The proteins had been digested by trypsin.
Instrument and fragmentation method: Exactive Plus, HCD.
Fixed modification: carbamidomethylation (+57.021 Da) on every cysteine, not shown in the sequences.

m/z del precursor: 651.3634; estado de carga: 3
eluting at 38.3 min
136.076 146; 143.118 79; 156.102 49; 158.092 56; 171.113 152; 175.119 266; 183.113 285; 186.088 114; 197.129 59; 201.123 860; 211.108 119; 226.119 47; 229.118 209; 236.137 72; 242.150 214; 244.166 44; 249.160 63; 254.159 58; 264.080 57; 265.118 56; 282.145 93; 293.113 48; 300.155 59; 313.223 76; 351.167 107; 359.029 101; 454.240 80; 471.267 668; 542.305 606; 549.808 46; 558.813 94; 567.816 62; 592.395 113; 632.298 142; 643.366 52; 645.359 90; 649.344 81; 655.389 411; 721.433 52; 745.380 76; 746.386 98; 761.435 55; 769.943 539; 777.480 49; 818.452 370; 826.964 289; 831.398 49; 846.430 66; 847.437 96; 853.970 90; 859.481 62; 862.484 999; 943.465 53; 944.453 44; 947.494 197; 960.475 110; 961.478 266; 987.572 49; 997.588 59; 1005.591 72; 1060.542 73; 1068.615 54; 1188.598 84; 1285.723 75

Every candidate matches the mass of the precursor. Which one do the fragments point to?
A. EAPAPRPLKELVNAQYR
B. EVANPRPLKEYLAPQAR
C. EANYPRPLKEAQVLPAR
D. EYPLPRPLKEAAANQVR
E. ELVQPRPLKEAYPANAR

B (EVANPRPLKEYLAPQAR). Number of matched b and y ions: 1 for A, 18 for B, 2 for C, 2 for D and 3 for E.

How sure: 99%
Fragment assignments:
136.076,Imm-Y
143.118,VA-28 internal
158.092,y1-17
171.113,VA internal
175.119,y1
186.088,AN internal
201.123,a2
211.108,b2-18
226.119,PQ internal
229.118,b2
236.137,y4^2
254.159,PR internal
265.118,EY-28 internal
282.145,b3-18
293.113,EY internal
300.155,b3
454.240,y4-17
471.267,y4
542.305,y5
558.813,b10-18^2
567.816,b10^2
592.395,PRPLK internal
643.366,y11^2
645.359,p-18^3
649.344,b11^2
655.389,y6
721.433,PRPLKE internal
761.435,y13-17^2
769.943,y13^2
818.452,y7
826.964,y14^2
853.970,b15^2
859.481,b8-18
862.484,y15^2
947.494,y8
987.572,b9-18
1005.591,b9
1285.723,y11